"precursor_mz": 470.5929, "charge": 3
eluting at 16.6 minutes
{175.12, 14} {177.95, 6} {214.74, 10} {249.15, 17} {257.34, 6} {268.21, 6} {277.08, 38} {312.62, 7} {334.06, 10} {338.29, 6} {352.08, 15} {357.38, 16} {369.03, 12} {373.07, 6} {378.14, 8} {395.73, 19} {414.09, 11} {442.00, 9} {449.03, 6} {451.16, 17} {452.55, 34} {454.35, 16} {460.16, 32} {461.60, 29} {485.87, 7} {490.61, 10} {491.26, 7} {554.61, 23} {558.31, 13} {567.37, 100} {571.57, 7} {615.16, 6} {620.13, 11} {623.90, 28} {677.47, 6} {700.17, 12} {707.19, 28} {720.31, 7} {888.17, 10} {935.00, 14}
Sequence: YIAKNLSEASVSK
Assignment confidence: 90%
Runners-up: none
Modified residues: none; Formula: C62H104N16O21; Calculated monoisotopic mass: 1408.7562 Da; Error: +0.5 ppm; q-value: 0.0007; Organism: Trichococcus patagoniensis; Observed mass: 1408.757 Da
Fragment annotation:
a2	249.15
b2	277.08
b6++	352.08
b7++	395.73
b8-H2O++	451.16
b8++	460.16
y5	491.26
y11-H2O++	558.31
y11++	567.37
y6	620.13
y12++	623.90
y7	707.19

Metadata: This one is from Trichococcus patagoniensis. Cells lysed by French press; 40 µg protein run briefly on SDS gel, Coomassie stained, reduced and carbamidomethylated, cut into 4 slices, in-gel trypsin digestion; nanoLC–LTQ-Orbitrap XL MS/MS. Experimental condition: strain: DSM 18806T; material: cells; treatment: growth at 0 °C; extract: French press lysate, in-gel tryptic digest; fraction: gel slice d. Proteolysis was carried out with trypsin. The technique used to fragment the peptides was CID. Fragments were measured at unit resolution, so match them within 0.5 m/z.